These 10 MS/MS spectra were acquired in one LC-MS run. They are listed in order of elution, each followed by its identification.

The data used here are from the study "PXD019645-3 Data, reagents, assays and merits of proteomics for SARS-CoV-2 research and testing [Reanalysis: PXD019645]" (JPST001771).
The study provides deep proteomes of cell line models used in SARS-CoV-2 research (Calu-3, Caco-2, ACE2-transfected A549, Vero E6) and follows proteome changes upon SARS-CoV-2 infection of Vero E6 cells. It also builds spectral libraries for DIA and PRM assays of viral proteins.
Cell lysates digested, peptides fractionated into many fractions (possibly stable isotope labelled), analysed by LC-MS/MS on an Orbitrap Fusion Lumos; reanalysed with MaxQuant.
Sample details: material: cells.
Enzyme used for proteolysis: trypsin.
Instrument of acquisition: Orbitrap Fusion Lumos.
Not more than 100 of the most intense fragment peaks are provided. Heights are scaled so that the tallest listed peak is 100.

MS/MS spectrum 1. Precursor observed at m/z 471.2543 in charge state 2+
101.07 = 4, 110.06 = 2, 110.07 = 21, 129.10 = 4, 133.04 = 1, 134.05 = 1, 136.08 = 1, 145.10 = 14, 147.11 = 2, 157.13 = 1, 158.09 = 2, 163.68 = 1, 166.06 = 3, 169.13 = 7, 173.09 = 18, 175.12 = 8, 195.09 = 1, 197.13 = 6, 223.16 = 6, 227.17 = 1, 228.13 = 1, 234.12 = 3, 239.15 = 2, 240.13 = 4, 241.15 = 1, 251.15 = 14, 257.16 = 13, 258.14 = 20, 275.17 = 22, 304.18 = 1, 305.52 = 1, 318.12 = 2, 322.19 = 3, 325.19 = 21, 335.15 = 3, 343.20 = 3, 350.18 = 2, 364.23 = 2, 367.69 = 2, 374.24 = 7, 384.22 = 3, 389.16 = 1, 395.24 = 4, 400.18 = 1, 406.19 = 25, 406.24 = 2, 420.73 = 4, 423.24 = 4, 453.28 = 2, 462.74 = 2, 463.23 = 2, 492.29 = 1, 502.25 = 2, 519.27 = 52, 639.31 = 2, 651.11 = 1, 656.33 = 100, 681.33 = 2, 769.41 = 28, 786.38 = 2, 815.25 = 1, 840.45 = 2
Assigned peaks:
  175.12 y1
  335.15 y2
  406.19 y3
  519.27 y4
  656.33 y5
  769.41 y6
  840.45 y7
  420.73 y7^2
  173.09 b2
  423.24 b4
  158.09 y1-NH3
  318.12 y2-NH3
  389.16 y3-NH3
  502.25 y4-NH3
  639.31 y5-NH3
  145.10 a2
  395.24 a4
  462.74 p-NH3^2
  223.16 internal-LH-CO
  251.15 internal-LH
  322.19 internal-ALH
  364.23 internal-LHL
  110.07 immonium H
  133.04 immonium C(cam)
Hits:
1) TALHLAC[Carbamidomethyl]R [99%]
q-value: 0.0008

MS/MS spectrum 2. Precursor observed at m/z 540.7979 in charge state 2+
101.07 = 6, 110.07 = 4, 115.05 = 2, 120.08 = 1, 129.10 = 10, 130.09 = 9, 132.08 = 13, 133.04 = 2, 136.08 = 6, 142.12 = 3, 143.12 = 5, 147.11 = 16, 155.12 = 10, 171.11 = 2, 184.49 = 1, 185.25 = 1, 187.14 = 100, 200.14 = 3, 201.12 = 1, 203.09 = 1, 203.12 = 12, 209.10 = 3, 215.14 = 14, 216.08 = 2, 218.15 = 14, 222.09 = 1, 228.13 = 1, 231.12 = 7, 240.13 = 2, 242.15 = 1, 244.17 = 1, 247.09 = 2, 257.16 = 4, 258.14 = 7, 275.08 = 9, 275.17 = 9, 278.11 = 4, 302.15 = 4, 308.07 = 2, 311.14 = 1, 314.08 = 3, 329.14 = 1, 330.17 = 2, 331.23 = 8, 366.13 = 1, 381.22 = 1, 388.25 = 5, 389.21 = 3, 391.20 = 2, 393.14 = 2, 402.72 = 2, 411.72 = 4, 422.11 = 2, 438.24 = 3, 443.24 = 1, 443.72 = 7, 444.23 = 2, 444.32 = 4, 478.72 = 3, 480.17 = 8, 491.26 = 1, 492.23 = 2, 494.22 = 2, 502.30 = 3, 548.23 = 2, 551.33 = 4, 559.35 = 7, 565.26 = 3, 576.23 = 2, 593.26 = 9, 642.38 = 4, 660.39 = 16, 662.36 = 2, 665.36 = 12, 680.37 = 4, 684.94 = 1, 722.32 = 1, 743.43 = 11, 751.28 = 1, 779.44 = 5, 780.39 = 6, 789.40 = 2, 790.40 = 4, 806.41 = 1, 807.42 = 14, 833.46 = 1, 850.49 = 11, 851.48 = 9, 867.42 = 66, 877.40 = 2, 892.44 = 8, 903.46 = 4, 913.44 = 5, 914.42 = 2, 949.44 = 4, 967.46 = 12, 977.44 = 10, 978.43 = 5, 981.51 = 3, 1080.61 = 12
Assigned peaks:
  147.11 y1
  381.22 y3
  438.24 y4
  551.33 y5
  680.37 y6
  779.44 y7
  850.49 y8
  981.51 y9
  491.26 y9^2
  231.12 b2
  302.15 b3
  129.10 y1-H2O
  130.09 y1-NH3
  662.36 y6-H2O
  833.46 y8-NH3
  203.12 a2
  110.07 immonium H
Hits:
1) VMAVELGPHK [90%]
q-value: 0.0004

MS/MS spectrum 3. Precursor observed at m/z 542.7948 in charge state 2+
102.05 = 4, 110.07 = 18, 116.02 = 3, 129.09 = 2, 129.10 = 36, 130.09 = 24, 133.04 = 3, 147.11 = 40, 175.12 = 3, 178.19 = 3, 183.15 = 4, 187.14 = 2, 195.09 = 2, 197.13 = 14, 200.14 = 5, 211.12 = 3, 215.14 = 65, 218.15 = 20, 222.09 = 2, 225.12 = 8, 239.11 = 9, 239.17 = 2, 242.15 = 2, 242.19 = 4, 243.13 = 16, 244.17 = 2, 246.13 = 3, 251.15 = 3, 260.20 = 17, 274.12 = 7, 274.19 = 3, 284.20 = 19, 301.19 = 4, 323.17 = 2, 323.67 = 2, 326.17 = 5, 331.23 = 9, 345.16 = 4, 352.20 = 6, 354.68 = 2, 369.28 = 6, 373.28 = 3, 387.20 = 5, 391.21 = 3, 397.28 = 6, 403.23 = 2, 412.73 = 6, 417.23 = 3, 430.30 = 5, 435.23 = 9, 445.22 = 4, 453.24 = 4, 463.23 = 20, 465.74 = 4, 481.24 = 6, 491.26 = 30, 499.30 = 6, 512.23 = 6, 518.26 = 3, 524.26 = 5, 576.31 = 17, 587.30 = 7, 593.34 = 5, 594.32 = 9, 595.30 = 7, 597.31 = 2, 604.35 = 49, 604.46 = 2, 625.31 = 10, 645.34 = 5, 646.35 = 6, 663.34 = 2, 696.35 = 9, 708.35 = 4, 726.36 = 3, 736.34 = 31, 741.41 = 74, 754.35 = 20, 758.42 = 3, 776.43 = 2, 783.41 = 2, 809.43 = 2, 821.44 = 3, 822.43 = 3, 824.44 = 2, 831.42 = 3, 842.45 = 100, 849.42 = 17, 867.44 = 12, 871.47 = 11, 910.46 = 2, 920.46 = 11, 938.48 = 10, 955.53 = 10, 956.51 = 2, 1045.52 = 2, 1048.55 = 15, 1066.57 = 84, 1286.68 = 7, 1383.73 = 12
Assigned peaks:
  147.11 y1
  218.15 y2
  331.23 y3
  491.26 y4
  604.35 y5
  741.41 y6
  842.45 y7
  955.53 y8
  243.13 b2
  481.24 b4
  594.32 b5
  754.35 b6
  867.44 b7
  938.48 b8
  129.10 y1-H2O
  130.09 y1-NH3
  200.14 y2-H2O
  824.44 y7-H2O
  412.73 y7-H2O^2
  225.12 b2-H2O
  326.17 b3-H2O
  463.23 b4-H2O
  576.31 b5-H2O
  736.34 b6-H2O
  849.42 b7-H2O
  920.46 b8-H2O
  102.05 a1
  215.14 a2
  453.24 a4
  726.36 a6
  211.12 internal-TH-CO
  239.11 internal-TH
  246.13 internal-LC[Carbamidomethyl]-CO
  251.15 internal-HL
  274.12 internal-LC[Carbamidomethyl]
  345.16 internal-C[Carbamidomethyl]LA
  352.20 internal-LTH
  387.20 internal-LC[Carbamidomethyl]L
  524.26 internal-HLC[Carbamidomethyl]L
  110.07 immonium H
  133.04 immonium C(cam)
Hits:
1) ELTHLC[Carbamidomethyl]LAK [99%]
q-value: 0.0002

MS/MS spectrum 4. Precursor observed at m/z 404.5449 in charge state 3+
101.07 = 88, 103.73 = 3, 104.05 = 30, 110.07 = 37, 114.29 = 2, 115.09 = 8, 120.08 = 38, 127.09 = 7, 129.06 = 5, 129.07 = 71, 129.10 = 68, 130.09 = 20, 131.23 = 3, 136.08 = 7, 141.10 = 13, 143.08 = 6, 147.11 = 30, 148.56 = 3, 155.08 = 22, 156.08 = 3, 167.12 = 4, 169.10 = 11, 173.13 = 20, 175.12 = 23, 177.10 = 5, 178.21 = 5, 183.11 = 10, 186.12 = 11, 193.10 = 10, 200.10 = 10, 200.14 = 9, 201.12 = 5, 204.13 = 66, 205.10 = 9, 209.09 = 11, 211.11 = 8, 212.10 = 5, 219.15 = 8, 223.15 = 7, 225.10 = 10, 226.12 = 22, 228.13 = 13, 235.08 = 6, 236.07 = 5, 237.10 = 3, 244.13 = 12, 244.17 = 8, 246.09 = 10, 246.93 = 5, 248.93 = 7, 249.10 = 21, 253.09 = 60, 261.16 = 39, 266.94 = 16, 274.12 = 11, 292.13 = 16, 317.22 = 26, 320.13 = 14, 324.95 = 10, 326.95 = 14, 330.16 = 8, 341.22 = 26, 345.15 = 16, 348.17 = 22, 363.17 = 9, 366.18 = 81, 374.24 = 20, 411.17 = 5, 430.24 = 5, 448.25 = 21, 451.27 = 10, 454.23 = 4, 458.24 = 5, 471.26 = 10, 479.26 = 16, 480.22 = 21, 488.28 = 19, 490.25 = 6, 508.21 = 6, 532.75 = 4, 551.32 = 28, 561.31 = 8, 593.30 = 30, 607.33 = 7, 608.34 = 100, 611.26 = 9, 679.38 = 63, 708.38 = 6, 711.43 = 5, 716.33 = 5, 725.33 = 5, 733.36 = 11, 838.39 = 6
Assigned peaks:
  147.11 y1
  261.16 y2
  374.24 y3
  488.28 y4
  733.36 y6
  366.18 b3
  479.26 b4
  593.30 b5
  838.39 b7
  129.10 y1-H2O
  130.09 y1-NH3
  244.13 y2-NH3
  471.26 y4-NH3
  716.33 y6-NH3
  211.11 b2-H2O
  348.17 b3-H2O
  201.12 a2
  451.27 a4
  480.22 internal-DHIN
  104.05 immonium M
  110.07 immonium H
Hits:
1) LDHINMNLNK [99%]
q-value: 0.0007

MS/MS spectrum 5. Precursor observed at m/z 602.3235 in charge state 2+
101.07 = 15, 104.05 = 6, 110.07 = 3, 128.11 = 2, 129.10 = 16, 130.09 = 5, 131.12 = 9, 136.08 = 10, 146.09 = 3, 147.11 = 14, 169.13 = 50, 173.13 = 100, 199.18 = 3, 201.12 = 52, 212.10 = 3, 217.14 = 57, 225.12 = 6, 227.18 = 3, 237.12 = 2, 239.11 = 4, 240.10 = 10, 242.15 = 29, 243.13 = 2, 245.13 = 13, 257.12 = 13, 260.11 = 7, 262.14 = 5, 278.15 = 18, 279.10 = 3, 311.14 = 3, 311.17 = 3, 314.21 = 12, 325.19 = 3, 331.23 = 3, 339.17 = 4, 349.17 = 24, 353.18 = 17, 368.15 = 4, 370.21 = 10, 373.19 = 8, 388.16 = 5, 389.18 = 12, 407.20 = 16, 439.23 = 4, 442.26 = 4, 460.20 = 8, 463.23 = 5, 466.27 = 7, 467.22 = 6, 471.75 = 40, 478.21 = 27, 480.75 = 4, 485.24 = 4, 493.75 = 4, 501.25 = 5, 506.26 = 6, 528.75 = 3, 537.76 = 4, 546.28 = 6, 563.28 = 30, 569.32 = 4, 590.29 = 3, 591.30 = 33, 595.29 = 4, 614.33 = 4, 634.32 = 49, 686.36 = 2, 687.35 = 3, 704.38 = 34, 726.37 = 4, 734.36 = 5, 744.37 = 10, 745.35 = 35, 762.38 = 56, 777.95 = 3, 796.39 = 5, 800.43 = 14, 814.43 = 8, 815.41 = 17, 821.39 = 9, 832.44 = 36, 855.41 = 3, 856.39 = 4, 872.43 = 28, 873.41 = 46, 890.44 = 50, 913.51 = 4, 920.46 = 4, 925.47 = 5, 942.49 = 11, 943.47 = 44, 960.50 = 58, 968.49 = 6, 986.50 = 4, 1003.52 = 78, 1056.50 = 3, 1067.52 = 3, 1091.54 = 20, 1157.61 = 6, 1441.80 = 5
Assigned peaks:
  147.11 y1
  278.15 y2
  407.20 y3
  506.26 y4
  563.28 y5
  634.32 y6
  762.38 y7
  890.44 y8
  1003.52 y9
  201.12 b2
  314.21 b3
  442.26 b4
  129.10 y1-H2O
  130.09 y1-NH3
  389.18 y3-H2O
  744.37 y7-H2O
  745.35 y7-NH3
  872.43 y8-H2O
  873.41 y8-NH3
  986.50 y9-NH3
  493.75 y9-NH3^2
  173.13 a2
  199.18 internal-IL-CO
  227.18 internal-IL
  242.15 internal-LQ
  257.12 internal-QQ
  370.21 internal-LQQ
  101.07 immonium Q
  104.05 immonium M
Hits:
1) SILQQAGVEMK [99%]
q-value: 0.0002

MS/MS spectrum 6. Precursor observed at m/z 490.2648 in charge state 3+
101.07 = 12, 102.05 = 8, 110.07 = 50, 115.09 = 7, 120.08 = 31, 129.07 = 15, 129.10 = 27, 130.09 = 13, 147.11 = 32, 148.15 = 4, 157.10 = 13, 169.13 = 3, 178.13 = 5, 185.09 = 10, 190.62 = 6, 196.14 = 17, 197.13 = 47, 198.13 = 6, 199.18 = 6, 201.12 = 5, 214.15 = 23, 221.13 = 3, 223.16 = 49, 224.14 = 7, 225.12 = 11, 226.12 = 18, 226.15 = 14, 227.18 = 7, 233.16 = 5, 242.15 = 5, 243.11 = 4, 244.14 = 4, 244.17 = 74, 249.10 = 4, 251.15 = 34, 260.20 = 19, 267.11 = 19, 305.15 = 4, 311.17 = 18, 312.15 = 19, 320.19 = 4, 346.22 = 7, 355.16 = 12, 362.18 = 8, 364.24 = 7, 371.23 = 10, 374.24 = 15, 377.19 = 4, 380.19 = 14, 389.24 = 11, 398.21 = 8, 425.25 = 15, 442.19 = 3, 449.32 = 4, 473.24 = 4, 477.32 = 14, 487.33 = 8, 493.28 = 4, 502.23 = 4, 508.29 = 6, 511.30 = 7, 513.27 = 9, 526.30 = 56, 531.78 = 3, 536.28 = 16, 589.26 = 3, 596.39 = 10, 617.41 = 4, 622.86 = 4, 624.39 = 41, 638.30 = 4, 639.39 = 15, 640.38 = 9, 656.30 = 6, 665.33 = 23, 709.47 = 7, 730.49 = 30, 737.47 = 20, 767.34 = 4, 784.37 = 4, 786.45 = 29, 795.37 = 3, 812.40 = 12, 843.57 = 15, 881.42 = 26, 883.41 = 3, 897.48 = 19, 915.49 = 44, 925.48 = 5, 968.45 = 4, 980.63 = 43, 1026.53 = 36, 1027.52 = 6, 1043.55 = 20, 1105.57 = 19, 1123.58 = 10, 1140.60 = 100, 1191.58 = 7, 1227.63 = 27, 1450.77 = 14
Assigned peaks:
  147.11 y1
  260.20 y2
  389.24 y3
  526.30 y4
  320.19 y5^2
  786.45 y6
  915.49 y7
  1043.55 y8
  1140.60 y9
  1227.63 y10
  242.15 b2
  129.10 y1-H2O
  130.09 y1-NH3
  371.23 y3-H2O
  508.29 y4-H2O
  897.48 y7-H2O
  1026.53 y8-NH3
  513.27 y8-H2O^2
  1123.58 y9-NH3
  224.14 b2-H2O
  225.12 b2-NH3
  311.17 b3-H2O
  312.15 b3-NH3
  536.28 b5-H2O
  665.33 b6-H2O
  812.40 b7-H2O
  925.48 b8-H2O
  1191.58 b10-H2O
  101.07 a1
  214.15 a2
  157.10 internal-SP-CO
  185.09 internal-SP
  201.12 internal-IS
  223.16 internal-IH-CO
  226.12 internal-PQ
  249.10 internal-HE-H2O
  251.15 internal-IH
  267.11 internal-HE
  355.16 internal-PQE
  362.18 internal-IHE-H2O
  380.19 internal-IHE
  398.21 internal-FIH
  442.19 internal-SPQE
  493.28 internal-IHEL
  502.23 internal-PQEF
  102.05 immonium E
  110.07 immonium H
  120.08 immonium F
Hits:
1) QISPQEFIHELK [99%]
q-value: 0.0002

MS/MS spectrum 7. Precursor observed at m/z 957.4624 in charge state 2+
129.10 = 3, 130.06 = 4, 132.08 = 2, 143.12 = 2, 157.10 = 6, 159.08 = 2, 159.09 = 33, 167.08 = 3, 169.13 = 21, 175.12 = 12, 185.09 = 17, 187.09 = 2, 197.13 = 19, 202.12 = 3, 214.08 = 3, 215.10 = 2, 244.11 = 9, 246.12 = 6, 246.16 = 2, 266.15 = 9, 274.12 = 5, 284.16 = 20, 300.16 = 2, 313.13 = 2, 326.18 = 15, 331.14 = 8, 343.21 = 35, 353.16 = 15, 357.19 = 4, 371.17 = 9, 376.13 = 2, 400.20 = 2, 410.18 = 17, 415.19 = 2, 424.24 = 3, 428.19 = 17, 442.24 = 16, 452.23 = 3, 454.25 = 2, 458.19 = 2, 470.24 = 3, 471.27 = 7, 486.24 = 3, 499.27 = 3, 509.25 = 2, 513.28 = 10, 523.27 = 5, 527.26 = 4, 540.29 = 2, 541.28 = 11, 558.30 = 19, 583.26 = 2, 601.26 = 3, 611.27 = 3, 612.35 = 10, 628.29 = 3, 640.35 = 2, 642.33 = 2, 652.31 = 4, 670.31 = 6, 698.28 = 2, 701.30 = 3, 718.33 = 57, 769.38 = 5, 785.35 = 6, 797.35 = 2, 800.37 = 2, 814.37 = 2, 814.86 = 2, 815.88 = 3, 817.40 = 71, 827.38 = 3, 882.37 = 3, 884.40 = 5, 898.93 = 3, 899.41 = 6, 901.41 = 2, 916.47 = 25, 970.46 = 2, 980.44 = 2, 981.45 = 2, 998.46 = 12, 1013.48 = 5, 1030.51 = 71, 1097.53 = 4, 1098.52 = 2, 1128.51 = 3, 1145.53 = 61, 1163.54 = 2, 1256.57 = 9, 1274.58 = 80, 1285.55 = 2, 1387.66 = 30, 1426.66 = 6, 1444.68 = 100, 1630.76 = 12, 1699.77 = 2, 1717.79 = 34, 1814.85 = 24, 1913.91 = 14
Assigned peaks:
  175.12 y1
  246.16 y2
  343.21 y3
  471.27 y4
  558.30 y5
  718.33 y6
  817.40 y7
  916.47 y8
  1030.51 y9
  1145.53 y10
  1274.58 y11
  1387.66 y12
  1444.68 y13
  1630.76 y14
  815.88 y14^2
  1717.79 y15
  1814.85 y16
  197.13 b2
  284.16 b3
  470.24 b4
  527.26 b5
  640.35 b6
  769.38 b7
  884.40 b8
  998.46 b9
  1097.53 b10
  326.18 y3-NH3
  540.29 y5-H2O
  701.30 y6-NH3
  800.37 y7-NH3
  1013.48 y9-NH3
  1128.51 y10-NH3
  1256.57 y11-H2O
  898.93 y16-H2O^2
  899.41 y16-NH3^2
  266.15 b3-H2O
  452.23 b4-H2O
  509.25 b5-H2O
  980.44 b9-H2O
  169.13 a2
  442.24 a4
  499.27 a5
  612.35 a6
  970.46 a9
  1913.91 p
  157.10 internal-PS-CO
  167.08 internal-PS-H2O
  185.09 internal-PS
  244.11 internal-WG
  246.12 internal-SW-CO
  274.12 internal-SW
  300.16 internal-GLE
  313.13 internal-SWG-H2O
  331.14 internal-SWG
  353.16 internal-PSW-H2O
  357.19 internal-WGL
  371.17 internal-PSW
  376.13 internal-C[Carbamidomethyl]SQ
  428.19 internal-PSWG
  458.19 internal-EDNV
  486.24 internal-WGLE
  541.28 internal-PSWGL
  159.09 immonium W
  981.45 b9-H2O 13C
Hits:
1) VPSWGLEDNVVC[Carbamidomethyl]SQPAR [99%]
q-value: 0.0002

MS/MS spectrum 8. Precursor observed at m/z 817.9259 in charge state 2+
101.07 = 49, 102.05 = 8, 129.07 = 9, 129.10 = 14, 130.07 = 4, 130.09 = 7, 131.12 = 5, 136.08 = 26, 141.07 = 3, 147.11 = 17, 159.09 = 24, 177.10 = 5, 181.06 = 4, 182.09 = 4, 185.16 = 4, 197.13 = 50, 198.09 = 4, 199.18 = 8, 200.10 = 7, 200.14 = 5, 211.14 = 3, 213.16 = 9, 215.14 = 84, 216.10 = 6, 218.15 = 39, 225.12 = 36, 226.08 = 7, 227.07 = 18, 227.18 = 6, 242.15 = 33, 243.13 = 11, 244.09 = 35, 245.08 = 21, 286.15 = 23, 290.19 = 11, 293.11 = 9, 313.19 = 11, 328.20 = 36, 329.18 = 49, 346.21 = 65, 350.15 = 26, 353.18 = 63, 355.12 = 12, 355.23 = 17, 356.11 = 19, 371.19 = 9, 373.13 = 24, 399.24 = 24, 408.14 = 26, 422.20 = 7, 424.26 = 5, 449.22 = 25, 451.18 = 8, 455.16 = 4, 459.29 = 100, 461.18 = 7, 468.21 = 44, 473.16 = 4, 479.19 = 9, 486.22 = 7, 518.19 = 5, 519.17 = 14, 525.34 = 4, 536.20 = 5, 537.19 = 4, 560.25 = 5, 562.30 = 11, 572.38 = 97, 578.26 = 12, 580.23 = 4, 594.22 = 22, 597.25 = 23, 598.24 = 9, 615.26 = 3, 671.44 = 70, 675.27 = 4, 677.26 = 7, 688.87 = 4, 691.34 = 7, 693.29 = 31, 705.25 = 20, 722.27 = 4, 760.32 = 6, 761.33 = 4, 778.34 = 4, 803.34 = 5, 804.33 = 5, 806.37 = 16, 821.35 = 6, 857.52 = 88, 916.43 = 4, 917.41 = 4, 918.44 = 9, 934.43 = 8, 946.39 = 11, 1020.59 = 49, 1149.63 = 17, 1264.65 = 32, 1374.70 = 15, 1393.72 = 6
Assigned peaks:
  147.11 y1
  218.15 y2
  346.21 y3
  459.29 y4
  572.38 y5
  671.44 y6
  857.52 y7
  1020.59 y8
  1149.63 y9
  1264.65 y10
  243.13 b2
  371.19 b3
  486.22 b4
  615.26 b5
  129.10 y1-H2O
  130.09 y1-NH3
  200.14 y2-H2O
  328.20 y3-H2O
  329.18 y3-NH3
  1374.70 y11-H2O
  225.12 b2-H2O
  353.18 b3-H2O
  468.21 b4-H2O
  597.25 b5-H2O
  760.32 b6-H2O
  946.39 b7-H2O
  102.05 a1
  215.14 a2
  185.16 internal-VI-CO
  199.18 internal-II-CO
  200.10 internal-QA
  213.16 internal-VI
  216.10 internal-QD-CO
  227.07 internal-DE-H2O
  227.18 internal-II
  242.15 internal-LQ
  244.09 internal-QD
  245.08 internal-DE
  286.15 internal-WV
  293.11 internal-EY
  313.19 internal-IQA
  350.15 internal-YW
  355.12 internal-QDE-H2O
  355.23 internal-IIQ
  373.13 internal-QDE
  399.24 internal-WVI
  408.14 internal-DEY
  449.22 internal-YWV
  461.18 internal-EYW-H2O
  479.19 internal-EYW
  536.20 internal-QDEY
  562.30 internal-YWVI
  578.26 internal-EYWV
  594.22 internal-DEYW
  101.07 immonium Q
  136.08 immonium Y
  159.09 immonium W
Hits:
1) ELQDEYWVIIQAK [99%]
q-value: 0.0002

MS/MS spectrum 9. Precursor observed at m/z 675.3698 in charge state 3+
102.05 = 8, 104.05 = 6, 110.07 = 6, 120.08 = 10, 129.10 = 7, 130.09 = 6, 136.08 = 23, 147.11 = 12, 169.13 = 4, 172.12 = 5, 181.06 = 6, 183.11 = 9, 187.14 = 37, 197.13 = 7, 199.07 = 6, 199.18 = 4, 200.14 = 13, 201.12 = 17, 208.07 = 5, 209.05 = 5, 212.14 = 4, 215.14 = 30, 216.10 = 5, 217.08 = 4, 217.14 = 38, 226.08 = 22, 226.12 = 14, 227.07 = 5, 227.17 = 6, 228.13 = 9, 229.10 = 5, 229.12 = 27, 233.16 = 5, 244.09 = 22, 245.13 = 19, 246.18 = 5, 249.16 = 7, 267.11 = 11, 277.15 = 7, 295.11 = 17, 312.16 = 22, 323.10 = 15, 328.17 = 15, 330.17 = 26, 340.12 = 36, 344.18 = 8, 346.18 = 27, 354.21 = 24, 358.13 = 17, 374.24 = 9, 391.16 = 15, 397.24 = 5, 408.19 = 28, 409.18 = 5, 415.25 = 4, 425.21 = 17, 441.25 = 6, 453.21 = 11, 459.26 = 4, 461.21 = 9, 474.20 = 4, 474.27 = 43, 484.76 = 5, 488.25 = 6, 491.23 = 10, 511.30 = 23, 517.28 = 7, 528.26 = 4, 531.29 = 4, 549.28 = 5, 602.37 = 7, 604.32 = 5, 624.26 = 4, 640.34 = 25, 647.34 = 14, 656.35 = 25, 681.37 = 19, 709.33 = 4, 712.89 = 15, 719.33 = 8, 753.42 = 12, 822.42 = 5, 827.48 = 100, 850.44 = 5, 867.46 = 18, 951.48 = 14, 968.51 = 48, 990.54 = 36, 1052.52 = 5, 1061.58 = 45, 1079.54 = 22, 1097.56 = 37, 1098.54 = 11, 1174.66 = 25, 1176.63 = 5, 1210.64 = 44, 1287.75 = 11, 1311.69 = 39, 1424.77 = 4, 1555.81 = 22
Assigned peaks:
  147.11 y1
  246.18 y2
  474.27 y4
  602.37 y5
  827.48 y7
  990.54 y8
  1061.58 y9
  531.29 y9^2
  1174.66 y10
  1287.75 y11
  229.12 b2
  330.17 b3
  850.44 b7
  129.10 y1-H2O
  130.09 y1-NH3
  312.16 b3-H2O
  201.12 a2
  328.17 internal-PMV
  346.18 internal-TLM
  354.21 internal-PQK
  461.21 internal-DTLM
  517.28 internal-YPQK
  681.37 internal-PQKPMV
  104.05 immonium M
  136.08 immonium Y
Hits:
1) IDTLMYLLAYPQKPMVK [99%]
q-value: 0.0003

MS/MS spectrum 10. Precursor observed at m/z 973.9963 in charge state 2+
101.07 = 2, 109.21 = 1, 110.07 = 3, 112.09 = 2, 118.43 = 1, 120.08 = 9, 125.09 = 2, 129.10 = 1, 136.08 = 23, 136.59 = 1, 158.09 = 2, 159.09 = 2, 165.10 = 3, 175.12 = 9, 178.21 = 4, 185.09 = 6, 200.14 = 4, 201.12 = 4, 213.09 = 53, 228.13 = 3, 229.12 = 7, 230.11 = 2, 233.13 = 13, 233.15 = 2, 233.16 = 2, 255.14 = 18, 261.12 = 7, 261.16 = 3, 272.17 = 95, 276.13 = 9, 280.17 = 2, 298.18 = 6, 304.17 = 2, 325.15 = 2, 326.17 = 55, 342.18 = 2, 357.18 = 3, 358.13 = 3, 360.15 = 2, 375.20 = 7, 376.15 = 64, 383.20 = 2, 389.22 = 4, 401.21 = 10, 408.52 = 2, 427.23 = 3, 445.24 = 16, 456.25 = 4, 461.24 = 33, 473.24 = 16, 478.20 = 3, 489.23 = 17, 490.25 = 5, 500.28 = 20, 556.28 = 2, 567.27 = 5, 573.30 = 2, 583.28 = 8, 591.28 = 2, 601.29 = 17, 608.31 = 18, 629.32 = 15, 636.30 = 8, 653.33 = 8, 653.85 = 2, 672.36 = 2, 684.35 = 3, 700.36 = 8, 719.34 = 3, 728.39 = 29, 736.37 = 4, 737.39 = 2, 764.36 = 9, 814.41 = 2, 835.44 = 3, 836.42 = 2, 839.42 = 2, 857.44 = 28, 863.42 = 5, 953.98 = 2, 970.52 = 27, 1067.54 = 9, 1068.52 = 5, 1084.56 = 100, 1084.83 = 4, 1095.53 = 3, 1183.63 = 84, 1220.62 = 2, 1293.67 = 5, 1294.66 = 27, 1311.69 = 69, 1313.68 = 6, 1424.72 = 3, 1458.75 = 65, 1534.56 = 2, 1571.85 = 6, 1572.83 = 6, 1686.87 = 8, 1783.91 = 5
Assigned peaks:
  175.12 y1
  272.17 y2
  401.21 y3
  500.28 y4
  629.32 y5
  728.39 y6
  857.44 y7
  970.52 y8
  1084.56 y9
  1183.63 y10
  1311.69 y11
  1458.75 y12
  1571.85 y13
  1686.87 y14
  1783.91 y15
  261.12 b2
  376.15 b3
  489.23 b4
  636.30 b5
  764.36 b6
  863.42 b7
  158.09 y1-NH3
  255.14 y2-NH3
  383.20 y3-H2O
  839.42 y7-H2O
  1067.54 y9-NH3
  1293.67 y11-H2O
  1294.66 y11-NH3
  233.13 a2
  461.24 a4
  608.31 a5
  736.37 a6
  185.09 internal-PD-CO
  200.14 internal-QV-CO
  201.12 internal-DL-CO
  213.09 internal-PD
  228.13 internal-QV
  229.12 internal-DL
  276.13 internal-FQ
  326.17 internal-PDL
  342.18 internal-QVN
  357.18 internal-NLE
  375.20 internal-FQV
  389.22 internal-LFQ
  456.25 internal-VNLE
  473.24 internal-PDLF
  601.29 internal-PDLFQ
  700.36 internal-PDLFQV
  101.07 immonium Q
  112.09 immonium R-NH3
  120.08 immonium F
  136.08 immonium Y
Hits:
1) YPDLFQVNLEVEVEPR [99%]
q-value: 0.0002